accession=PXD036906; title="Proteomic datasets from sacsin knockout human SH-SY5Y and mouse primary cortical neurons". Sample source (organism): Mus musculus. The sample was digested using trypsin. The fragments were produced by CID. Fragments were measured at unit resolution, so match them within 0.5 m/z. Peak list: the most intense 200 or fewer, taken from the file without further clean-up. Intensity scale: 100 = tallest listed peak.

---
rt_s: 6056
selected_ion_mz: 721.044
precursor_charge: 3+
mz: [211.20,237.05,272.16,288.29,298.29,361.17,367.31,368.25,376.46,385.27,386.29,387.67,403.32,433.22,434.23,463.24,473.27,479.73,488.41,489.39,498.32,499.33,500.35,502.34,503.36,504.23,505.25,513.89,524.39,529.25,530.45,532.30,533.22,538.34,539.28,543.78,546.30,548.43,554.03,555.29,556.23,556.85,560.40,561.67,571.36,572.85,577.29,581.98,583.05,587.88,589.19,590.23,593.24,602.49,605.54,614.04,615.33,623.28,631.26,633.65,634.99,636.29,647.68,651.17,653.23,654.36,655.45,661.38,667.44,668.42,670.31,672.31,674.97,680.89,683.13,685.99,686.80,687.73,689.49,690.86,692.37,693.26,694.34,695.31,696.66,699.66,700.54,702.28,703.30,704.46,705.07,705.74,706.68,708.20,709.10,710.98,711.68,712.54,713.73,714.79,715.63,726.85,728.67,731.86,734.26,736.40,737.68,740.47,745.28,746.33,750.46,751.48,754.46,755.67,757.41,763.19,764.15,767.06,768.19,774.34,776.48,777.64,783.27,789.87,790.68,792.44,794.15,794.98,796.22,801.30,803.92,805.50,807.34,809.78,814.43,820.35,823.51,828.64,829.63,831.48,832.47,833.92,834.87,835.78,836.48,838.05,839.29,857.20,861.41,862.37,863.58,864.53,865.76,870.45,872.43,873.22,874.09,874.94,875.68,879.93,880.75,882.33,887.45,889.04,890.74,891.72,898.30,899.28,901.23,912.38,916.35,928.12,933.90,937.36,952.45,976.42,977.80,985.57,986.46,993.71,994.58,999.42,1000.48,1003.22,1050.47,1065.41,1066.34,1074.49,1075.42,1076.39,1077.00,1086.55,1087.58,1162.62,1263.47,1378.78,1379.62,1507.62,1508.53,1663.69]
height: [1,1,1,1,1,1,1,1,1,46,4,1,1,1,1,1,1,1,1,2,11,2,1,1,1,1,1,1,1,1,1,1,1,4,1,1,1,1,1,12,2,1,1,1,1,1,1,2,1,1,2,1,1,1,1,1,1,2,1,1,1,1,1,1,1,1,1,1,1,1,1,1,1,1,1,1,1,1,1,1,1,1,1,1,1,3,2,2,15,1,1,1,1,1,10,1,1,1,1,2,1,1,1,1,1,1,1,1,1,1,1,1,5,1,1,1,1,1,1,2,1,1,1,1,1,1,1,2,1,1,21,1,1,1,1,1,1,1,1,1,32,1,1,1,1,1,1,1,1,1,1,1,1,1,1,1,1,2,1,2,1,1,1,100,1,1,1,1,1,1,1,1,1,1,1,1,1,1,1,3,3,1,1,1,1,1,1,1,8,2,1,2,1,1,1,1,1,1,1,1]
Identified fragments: y3 at 385.27 | y3 13C at 386.29 | y4 at 498.32 | y4 13C at 499.33 | y5 at 555.29 | y5 13C at 556.23 | b9^2 at 581.98 | b10-H2O^2 at 623.28 | b12^2 at 754.46 | b5 at 774.34 | b13-H2O^2 at 794.98 | b13^2 at 803.92 | b14^2 at 832.47 | b15^2 at 889.04 | b8 at 1075.42 | b8 13C at 1076.39
Proposed sequence: [TMT6plex]-STQDLSDVSTDEVGIPLR
Certainty: 99%
PTMs: a TMT 6/10/11-plex tag on the N-terminus
Chemical formula: C88[13C]4H154N23[15N]O35
Matched intensity: 66%
Cleavages seen: 7 of 17
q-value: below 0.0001
Protein match: Sorbin and SH3 domain containing 1 (Sorbs1, A0A286YCI8)
Protein positions: 204-221
Organism: Mus musculus
Precursor neutral mass: 2160.110 Da
Order not shown by the fragments: S1-L5, S6-V8, T10-E12, P16-R18